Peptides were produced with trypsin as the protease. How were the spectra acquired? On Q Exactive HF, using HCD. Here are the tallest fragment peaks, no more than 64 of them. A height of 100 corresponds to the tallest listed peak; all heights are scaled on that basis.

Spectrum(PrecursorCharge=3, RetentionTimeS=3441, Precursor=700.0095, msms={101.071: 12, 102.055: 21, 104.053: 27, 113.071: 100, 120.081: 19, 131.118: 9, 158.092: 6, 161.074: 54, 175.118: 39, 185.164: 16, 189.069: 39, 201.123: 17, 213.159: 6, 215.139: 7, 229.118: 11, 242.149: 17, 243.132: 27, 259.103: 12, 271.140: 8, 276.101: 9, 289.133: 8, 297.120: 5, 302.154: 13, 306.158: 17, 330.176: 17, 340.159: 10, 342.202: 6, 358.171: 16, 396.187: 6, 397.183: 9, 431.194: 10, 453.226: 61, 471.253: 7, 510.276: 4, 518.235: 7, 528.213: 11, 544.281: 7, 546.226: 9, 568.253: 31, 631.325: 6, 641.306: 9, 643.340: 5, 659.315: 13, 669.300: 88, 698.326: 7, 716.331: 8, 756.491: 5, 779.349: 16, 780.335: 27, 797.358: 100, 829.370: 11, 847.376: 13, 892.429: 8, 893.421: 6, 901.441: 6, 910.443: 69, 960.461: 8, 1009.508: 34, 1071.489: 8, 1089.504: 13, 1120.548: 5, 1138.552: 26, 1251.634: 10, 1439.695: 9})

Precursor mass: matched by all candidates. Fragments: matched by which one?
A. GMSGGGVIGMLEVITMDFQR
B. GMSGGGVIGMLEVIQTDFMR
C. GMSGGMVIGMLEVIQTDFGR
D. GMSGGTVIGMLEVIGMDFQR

Answer: B
Count the b and y ions that match: 15 for A, 19 for B, 3 for C and 3 for D.

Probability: 99%
Fragment annotation: y6 = 797.358, y5 = 669.300, y7 = 910.443, y3 = 453.226, a2 = 161.074, b2 = 189.069, y1 = 175.118, y8 = 1009.508, y4 = 568.253, immonium M = 104.053, y6-NH3 = 780.335, internal-LE = 243.132, y9 = 1138.552, immonium E = 102.055, immonium F = 120.081, internal-EV-CO = 201.123, y2 = 306.158, internal-IQ = 242.149, y6-H2O = 779.349, internal-VI-CO = 185.164, b12 = 1089.504, b8 = 659.315, b10 = 847.376, internal-IGM = 302.154, internal-SGGG = 259.103, immonium Q = 101.071, b10-H2O = 829.370, internal-EV = 229.118, y10 = 1251.634, internal-GMLE = 431.194, y12 = 1439.695, b8-H2O = 641.306, b7 = 546.226, b3 = 276.101, internal-GGGV = 271.140, y2-NH3 = 289.133, b12-H2O = 1071.489, b9 = 716.331, y7-H2O = 892.429, b11 = 960.461, a7 = 518.235, b9-H2O = 698.326, internal-LE-CO = 215.139, internal-LEV = 342.202, y7-NH3 = 893.421, a8 = 631.325, internal-VI = 213.159, y1-NH3 = 158.092, y9-H2O = 1120.548